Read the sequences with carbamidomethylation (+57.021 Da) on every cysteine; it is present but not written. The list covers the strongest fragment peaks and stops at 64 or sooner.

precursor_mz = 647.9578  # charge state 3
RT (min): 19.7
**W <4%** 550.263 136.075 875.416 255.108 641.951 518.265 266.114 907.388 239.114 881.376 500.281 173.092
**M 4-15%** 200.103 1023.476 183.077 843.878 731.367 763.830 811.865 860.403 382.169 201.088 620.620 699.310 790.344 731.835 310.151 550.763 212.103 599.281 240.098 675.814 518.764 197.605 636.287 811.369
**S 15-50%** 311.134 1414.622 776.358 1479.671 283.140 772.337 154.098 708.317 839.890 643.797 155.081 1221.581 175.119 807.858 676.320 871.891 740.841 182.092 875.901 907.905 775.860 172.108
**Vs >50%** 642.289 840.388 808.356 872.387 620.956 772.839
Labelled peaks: {"y1+ +R": 175.119, "y8++": 550.263, "y11+ +EGE": 1414.622, "y12++ +E": 772.337, "y13++ +A": 807.858, "y15++ +GA": 871.891, "b2+ +QA": 200.103, "y4-CH4SO+": 500.281, "y8-CH4SO++": 518.265, "y10-CH4SO+": 1221.581, "y11-NH3++": 699.310, "y12-CH4SO+": 1479.671, "y12-NH3++": 763.830, "y13-CH4SO++": 775.860, "y15-CH4SO++": 839.890, "b2-H2O+": 182.092, "b2-NH3+": 183.077, "b3-H2O+": 239.114, "b3-NH3+": 240.098, "b4-H2O+": 310.151, "b4-NH3+": 311.134, "b5-NH3+": 382.169, "a2+": 172.108, "p-H2O+++": 641.951, "p-NH3+++": 642.289, "imm Y": 136.075}
Likeliest peptide: QAGAAEEGESYREIM(ox)ER - 90%
Calculated monoisotopic mass: 1940.8534 Da | Precursor error: -1.0 ppm | Bond coverage: 6 of 16 | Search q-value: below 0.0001 | Species: Sordaria macrospora

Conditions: The sample is from Sordaria macrospora. The protein sample was treated with trypsin for digestion.